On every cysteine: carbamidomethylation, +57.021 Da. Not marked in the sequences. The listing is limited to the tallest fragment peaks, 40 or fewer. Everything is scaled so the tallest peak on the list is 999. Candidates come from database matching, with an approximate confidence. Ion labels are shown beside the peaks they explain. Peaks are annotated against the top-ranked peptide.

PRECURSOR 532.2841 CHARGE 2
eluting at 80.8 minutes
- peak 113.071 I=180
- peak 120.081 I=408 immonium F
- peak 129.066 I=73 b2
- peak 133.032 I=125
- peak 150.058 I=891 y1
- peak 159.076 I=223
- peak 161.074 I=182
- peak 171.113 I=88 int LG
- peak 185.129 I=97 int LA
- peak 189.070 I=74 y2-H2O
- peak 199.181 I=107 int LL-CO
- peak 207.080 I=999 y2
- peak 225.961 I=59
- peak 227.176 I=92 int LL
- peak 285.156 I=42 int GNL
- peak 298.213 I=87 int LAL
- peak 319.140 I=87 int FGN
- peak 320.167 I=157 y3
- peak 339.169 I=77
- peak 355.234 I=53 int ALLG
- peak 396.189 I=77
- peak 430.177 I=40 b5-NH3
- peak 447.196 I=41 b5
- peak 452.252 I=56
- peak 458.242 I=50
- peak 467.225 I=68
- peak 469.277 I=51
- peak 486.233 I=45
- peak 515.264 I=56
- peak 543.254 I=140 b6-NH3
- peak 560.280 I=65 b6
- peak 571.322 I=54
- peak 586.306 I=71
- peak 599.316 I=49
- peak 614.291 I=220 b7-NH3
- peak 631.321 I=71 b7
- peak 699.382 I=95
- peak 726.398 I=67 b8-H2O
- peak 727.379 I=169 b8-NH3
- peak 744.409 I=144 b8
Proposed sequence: GAFGNLALLGM
How sure: 0.99
Modified residues: none
Chemical formula: C48H78N12O13S
Theoretical neutral mass: 1062.5532 Da
Precursor mass error: +0.4 ppm
Share of listed intensity explained: 74%
Measured neutral mass: 1062.554 Da
Peptide ends: one end was not made by the enzyme
Order taken from the database: G1-A2, F3-N5

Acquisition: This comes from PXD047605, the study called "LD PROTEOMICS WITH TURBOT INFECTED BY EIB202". Sample origin: Scophthalmus maximus. Sample details: material: liver lipid droplets; time: 48 hours post-injection; treatment: PBS injection (control). Protease used: trypsin. MS/MS on Q Exactive HF, fragmentation by HCD.